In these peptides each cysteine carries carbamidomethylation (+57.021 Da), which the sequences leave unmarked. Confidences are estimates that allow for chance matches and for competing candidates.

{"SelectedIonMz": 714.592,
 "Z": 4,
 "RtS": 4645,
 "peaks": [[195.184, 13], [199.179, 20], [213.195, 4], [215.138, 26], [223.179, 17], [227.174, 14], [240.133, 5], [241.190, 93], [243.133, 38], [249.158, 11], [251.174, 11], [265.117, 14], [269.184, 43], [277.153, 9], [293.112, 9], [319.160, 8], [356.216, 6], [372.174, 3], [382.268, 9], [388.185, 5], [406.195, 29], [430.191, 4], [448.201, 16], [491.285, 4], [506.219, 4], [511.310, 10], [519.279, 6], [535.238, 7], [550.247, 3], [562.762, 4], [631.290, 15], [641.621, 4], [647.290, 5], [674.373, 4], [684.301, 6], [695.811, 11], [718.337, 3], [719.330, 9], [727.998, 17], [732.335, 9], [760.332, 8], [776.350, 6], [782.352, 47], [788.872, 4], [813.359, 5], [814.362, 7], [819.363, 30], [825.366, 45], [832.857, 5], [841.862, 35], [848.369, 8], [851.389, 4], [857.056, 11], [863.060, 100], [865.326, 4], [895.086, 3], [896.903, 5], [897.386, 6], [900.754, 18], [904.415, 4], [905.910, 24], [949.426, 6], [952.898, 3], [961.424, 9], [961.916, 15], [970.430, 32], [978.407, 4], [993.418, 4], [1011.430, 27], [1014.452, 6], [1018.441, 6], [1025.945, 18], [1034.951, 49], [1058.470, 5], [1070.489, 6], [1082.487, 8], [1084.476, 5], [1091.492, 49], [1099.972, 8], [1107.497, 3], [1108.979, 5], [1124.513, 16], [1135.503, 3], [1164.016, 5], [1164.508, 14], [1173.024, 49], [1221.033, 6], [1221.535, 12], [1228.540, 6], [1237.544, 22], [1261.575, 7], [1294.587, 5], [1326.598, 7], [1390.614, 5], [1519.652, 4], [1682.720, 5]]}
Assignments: 319.160 y3 +GDK, 448.201 y4 +E, 719.330 y6 +RD, 848.369 y7 +E, 1011.430 y8 +Y, 506.219 y8++, 1124.513 y9 +L, 562.762 y9++, 1261.575 y10 +H, 631.290 y10++, 1390.614 y11 +E, 695.811 y11++, 1519.652 y12 +E, 760.332 y12++, 1682.720 y13 +Y, 841.862 y13++, 905.910 y14++ +K, 970.430 y15++ +E, 647.290 y15+++, 1034.951 y16++ +E, 1091.492 y17++ +L, 727.998 y17+++, 1173.024 y18++ +Y, 782.352 y18+++, 1237.544 y19++ +E, 825.366 y19+++, 863.060 y20+++ +L, 900.754 y21+++ +L, 269.184 b2 +(+42.01)-LL, 382.268 b3 +L, 511.310 b4 +E, 674.373 b5 +Y, 430.191 y4-H2O, 993.418 y8-H2O, 1107.497 y9-NH3, 832.857 y13-H2O++, 896.903 y14-H2O++, 961.424 y15-H2O++, 961.916 y15-NH3++, 1025.945 y16-H2O++, 1082.487 y17-H2O++, 1164.016 y18-H2O++, 1164.508 y18-NH3++, 1228.540 y19-H2O++, 251.174 b2-H2O, 241.190 a2, 199.179 int. LL-CO, 215.138 int. LE-CO, 227.174 int. LL, 243.133 int. LE, 249.158 int. YL-CO, 265.117 int. EY-CO, 277.153 int. YL, 293.112 int. EY, 356.216 int. LLE, 372.174 int. LEE, 388.185 int. LEY-H2O, 406.195 int. LEY, 519.279 int. LLEY, 535.238 int. EYLE, 550.247 int. EEKY
Best candidate: (+42.01)-LLLEYLEEKYEEHLYERDEGDK, probability 40%
Precursor neutral mass: 2854.339 Da

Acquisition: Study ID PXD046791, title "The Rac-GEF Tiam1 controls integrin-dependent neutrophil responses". organism=Mus musculus. The enzyme used for digestion was trypsin. The mass spectrometer used was Orbitrap Fusion Lumos, with HCD as the fragmentation method.